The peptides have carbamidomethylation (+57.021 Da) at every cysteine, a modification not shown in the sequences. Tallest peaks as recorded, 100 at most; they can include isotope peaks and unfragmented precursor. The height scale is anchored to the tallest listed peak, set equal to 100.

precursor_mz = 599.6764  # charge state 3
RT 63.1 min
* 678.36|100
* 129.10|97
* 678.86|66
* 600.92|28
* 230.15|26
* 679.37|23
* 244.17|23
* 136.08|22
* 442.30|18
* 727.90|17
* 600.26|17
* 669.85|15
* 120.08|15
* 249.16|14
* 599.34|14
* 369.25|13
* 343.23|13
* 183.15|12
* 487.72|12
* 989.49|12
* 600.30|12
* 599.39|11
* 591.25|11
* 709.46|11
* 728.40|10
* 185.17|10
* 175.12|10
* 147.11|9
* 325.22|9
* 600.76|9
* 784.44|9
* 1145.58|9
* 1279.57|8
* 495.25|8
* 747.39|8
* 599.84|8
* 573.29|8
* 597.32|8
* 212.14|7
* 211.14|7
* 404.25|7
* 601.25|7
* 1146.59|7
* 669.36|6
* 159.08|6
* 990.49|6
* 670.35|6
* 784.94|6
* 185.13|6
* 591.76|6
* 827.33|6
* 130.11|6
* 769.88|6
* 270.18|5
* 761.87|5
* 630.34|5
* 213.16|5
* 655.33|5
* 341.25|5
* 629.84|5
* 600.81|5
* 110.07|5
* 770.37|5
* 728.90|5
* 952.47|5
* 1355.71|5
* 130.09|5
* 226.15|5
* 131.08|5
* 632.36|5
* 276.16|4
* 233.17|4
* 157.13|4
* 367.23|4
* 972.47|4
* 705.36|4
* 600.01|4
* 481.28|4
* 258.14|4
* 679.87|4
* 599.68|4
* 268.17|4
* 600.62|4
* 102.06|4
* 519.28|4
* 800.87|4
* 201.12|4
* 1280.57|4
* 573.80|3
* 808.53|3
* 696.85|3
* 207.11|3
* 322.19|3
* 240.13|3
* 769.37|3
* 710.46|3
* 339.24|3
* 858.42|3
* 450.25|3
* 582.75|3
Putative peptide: TKLVPLGVNQDLDKEK (99%)
Elemental formula: C79H137N21O26; Theoretical neutral mass: 1796.0044 Da; Share of listed intensity explained: 64%; Protein: Peregrin (BRPF1, P55201); Residues: 1160-1175; Observed mass: 1796.007 Da; Residues the ladder does not order: T1-K2, N9-Q10
Explained peaks:
  147.11 y1
  276.16 y2
  404.25 y3
  519.28 y4
  632.36 y5
  747.39 y6
  989.49 y8
  495.25 y8++
  1145.58 y10
  573.29 y10++
  629.84 y11++
  1355.71 y12
  678.36 y12++
  727.90 y13++
  784.44 y14++
  230.15 b2
  343.23 b3
  442.30 b4
  270.18 b5++
  709.46 b7
  808.53 b8
  129.10 y1-H2O
  130.09 y1-NH3
  258.14 y2-H2O
  858.42 y7-NH3
  972.47 y8-NH3
  669.36 y12-H2O++
  669.85 y12-NH3++
  212.14 b2-H2O
  325.22 b3-H2O
  599.68 parent+++
  183.15 internal PL-CO
  185.17 internal LV-CO
  211.14 internal PL
  213.16 internal LV
  268.17 internal PLG
  341.25 internal KLV
  367.23 internal VPLG
  481.28 internal PLGVN
  102.06 immonium E
  130.11 y1-H2O isotope
  573.80 y10++ isotope
  600.01 parent+++ isotope
  630.34 y11++ isotope
  670.35 y12-NH3++ isotope
  678.86 y12++ isotope
  679.37 y12++ 2nd isotope
  679.87 y12++ 3rd isotope
  710.46 b7 isotope
  728.40 y13++ isotope
  784.94 y14++ isotope
  990.49 y8 isotope
  1146.59 y10 isotope

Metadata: Source organism: Homo sapiens. K562 nuclei, UV-crosslinked (0.4 J/cm2) or not; serial poly(A) capture, RNase digestion; trypsin; direct injection or SAX pH fractions (or SCX for nuclear/cytoplasmic proteomes); nanoLC C18 180 min, Q Exactive Plus, DDA top12. enzyme=trypsin. For these spectra the fragmentation method was HCD.